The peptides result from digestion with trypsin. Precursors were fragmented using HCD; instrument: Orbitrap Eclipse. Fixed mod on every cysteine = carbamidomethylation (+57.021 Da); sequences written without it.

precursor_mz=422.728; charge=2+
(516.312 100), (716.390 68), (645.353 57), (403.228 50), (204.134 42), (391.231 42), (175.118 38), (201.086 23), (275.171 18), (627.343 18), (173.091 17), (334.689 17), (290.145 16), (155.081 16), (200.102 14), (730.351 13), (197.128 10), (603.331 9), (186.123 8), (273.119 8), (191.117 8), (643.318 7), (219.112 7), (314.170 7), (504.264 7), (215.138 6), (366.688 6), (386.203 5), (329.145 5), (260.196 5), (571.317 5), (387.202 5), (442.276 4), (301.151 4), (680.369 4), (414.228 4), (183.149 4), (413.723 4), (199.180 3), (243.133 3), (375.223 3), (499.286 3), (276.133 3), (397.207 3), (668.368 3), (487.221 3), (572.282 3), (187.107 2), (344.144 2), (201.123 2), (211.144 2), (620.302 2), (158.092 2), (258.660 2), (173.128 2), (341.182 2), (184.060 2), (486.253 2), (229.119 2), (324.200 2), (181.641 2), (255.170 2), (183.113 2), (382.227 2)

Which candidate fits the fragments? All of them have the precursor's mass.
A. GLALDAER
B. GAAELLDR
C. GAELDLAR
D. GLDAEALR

Option: B; peptide: GAAELLDR. Matched fragment ions of the b and y series: 1 for A, 9 for B, 2 for C and 1 for D.

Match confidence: very strong, 99%
Ion assignments:
158.092 → y1-NH3
173.091 → int(AE-CO)
175.118 → y1
200.102 → b3
201.086 → int(AE)
201.123 → int(LD-CO)
215.138 → int(EL-CO)
229.119 → int(LD)
243.133 → int(EL)
258.660 → y4++
273.119 → y2-NH3
290.145 → y2
301.151 → a4
314.170 → int(AEL)
329.145 → b4
386.203 → y3-NH3
403.228 → y3
413.723 → p-H2O++
414.228 → p-H2O++ isotope
499.286 → y4-NH3
516.312 → y4
627.343 → y5-H2O
645.353 → y5
716.390 → y6